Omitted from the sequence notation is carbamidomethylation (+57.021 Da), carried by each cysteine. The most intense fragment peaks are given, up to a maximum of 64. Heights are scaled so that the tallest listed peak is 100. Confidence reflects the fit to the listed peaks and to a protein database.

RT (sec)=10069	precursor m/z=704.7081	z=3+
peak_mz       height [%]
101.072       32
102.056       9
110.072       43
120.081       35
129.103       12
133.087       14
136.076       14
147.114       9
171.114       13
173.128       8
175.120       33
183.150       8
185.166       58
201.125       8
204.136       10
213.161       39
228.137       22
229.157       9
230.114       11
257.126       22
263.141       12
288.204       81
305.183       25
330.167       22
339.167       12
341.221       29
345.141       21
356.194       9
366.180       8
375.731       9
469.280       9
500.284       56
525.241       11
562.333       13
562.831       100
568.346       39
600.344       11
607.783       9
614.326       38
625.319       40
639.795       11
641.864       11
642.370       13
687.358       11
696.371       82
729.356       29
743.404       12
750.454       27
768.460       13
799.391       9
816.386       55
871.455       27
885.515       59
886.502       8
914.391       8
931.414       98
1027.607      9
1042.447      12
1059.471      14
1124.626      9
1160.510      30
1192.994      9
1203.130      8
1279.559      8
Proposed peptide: LVQQVLSLATQDSDNPDLR
Match probability: 99%
Modifications: none
Formula: C89H150N26O33
Intensity explained: 52%
Cleavages seen: 14 of 18
Interpreted peaks: 175.120 (y_1), 288.204 (y_2), 500.284 (y_4), 614.326 (y_5), 729.356 (y_6), 816.386 (y_7), 931.414 (y_8), 1059.471 (y_9), 1160.510 (y_10), 213.161 (b_2), 341.221 (b_3), 469.280 (b_4), 568.346 (b_5), 768.460 (b_7), 914.391 (y_8-NH3), 1042.447 (y_9-NH3), 750.454 (b_7-H2O), 185.166 (a_2), 173.128 (int(LS-CO)), 201.125 (int(LS)), 228.137 (int(VQ)), 230.114 (int(TQ)), 257.126 (int(QQ)), 345.141 (int(TQD)), 356.194 (int(VQQ)), 101.072 (Q immonium)

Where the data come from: Sample source (organism): Homo sapiens. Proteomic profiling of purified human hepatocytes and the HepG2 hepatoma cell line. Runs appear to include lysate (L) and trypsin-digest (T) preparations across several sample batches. Sample details: method: Q Exactive, LC-MS/MS. Fragmentation: HCD.